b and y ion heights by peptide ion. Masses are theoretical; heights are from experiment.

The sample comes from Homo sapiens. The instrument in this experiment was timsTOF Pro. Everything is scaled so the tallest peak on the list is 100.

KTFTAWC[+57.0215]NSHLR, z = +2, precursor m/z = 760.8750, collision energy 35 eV
picco 288.203 int. 63 = y(2);
picco 377.218 int. 100 = b(3);
picco 425.262 int. 68 = y(3);
picco 478.266 int. 93 = b(4);
picco 512.294 int. 72 = y(4);
picco 549.303 int. 31 = b(5);
picco 626.337 int. 62 = y(5);
picco 735.382 int. 57 = b(6);
picco 786.368 int. 65 = y(6);
picco 972.447 int. 74 = y(7);
picco 1009.456 int. 13 = b(8);
picco 1043.484 int. 93 = y(8);
picco 1096.488 int. 65 = b(9);
picco 1144.532 int. 79 = y(9);
picco 1291.600 int. 62 = y(10);
picco 1346.631 int. 44 = b(11);
picco 1392.648 int. 60 = y(11)

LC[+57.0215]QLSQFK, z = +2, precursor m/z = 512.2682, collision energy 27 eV
picco 274.122 int. 100 = b(2);
picco 294.181 int. 65 = y(2);
picco 402.181 int. 37 = b(3);
picco 422.240 int. 52 = y(3);
picco 509.272 int. 51 = y(4);
picco 622.356 int. 67 = y(5);
picco 750.414 int. 10 = y(6);
picco 877.424 int. 72 = b(7);
picco 910.445 int. 23 = y(7)

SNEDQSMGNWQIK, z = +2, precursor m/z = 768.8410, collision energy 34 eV
picco 202.082 int. 33 = b(2);
picco 331.125 int. 32 = b(3);
picco 388.255 int. 56 = y(3);
picco 446.152 int. 55 = b(4);
picco 574.210 int. 100 = b(5);
picco 574.335 int. 63 = y(4);
picco 661.242 int. 8 = b(6);
picco 688.378 int. 9 = y(5);
picco 745.399 int. 82 = y(6);
picco 792.283 int. 48 = b(7);
picco 849.304 int. 33 = b(8);
picco 876.440 int. 68 = y(7);
picco 963.472 int. 65 = y(8);
picco 1091.530 int. 49 = y(9);
picco 1206.557 int. 29 = y(10);
picco 1277.485 int. 17 = b(11);
picco 1335.600 int. 18 = y(11);
picco 1390.569 int. 38 = b(12)

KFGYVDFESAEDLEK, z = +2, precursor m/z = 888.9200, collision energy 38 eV
picco 276.171 int. 40 = b(2);
picco 333.192 int. 23 = b(3);
picco 389.239 int. 100 = y(3);
picco 496.255 int. 30 = b(4);
picco 504.266 int. 30 = y(4);
picco 595.324 int. 55 = b(5);
picco 633.309 int. 53 = y(5);
picco 704.346 int. 51 = y(6);
picco 710.351 int. 48 = b(6);
picco 791.378 int. 23 = y(7);
picco 857.419 int. 11 = b(7);
picco 920.421 int. 28 = y(8);
picco 986.462 int. 43 = b(8);
picco 1067.489 int. 25 = y(9);
picco 1073.494 int. 22 = b(9);
picco 1182.516 int. 81 = y(10);
picco 1273.573 int. 26 = b(11);
picco 1281.584 int. 44 = y(11);
picco 1388.600 int. 24 = b(12);
picco 1501.669 int. 13 = y(13);
picco 1501.685 int. 20 = b(13);
picco 1648.738 int. 12 = y(14)

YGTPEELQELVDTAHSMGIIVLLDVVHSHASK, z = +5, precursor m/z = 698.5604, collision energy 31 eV
picco 305.182 int. 52 = y(3);
picco 322.140 int. 57 = b(3);
picco 432.738 int. 100 = y(8)++;
picco 490.251 int. 49 = y(9)++;
picco 529.273 int. 57 = y(5);
picco 546.793 int. 22 = y(10)++;
picco 548.235 int. 82 = b(5);
picco 603.336 int. 30 = y(11)++;
picco 652.870 int. 88 = y(12)++;
picco 666.332 int. 86 = y(6);
picco 677.278 int. 73 = b(6);
picco 709.412 int. 49 = y(13)++;
picco 765.400 int. 36 = y(7);
picco 864.469 int. 60 = y(8);
picco 918.420 int. 13 = b(8);
picco 1047.463 int. 33 = b(9);
picco 1092.580 int. 40 = y(10);
picco 1142.562 int. 33 = b(21)++;
picco 1160.547 int. 58 = b(10);
picco 1165.120 int. 23 = y(22)++;
picco 1205.664 int. 52 = y(11)